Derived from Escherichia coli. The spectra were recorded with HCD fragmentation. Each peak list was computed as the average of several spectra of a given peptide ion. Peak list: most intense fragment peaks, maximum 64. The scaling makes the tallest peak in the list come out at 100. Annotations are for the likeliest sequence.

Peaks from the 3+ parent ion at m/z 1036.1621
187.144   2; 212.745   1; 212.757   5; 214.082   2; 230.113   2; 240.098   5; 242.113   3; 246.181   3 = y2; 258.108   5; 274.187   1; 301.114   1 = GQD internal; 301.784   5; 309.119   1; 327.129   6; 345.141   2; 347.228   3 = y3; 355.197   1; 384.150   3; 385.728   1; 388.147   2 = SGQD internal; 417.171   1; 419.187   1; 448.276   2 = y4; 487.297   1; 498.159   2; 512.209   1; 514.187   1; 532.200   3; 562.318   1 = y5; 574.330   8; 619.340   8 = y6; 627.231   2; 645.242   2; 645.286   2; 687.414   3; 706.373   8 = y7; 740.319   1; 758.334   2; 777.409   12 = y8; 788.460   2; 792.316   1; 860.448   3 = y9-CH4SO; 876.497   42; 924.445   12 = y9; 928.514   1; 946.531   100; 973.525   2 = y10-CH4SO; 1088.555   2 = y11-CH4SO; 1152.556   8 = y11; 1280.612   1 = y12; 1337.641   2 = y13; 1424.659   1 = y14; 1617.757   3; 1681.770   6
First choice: AVLM[Oxidation]MFFPQLAMAAGSSGQDLM[Oxidation]ASGNTTVK
Confidence in the match: 35%
Not ruled out: AVLMM[Oxidation]FFPQLAMAAGSSGQDLM[Oxidation]ASGNTTVK 35%; AVLMMFFPQLAM[Oxidation]AAGSSGQDLM[Oxidation]ASGNTTVK 20%
The peaks do not settle the modification site.
Species: Escherichia coli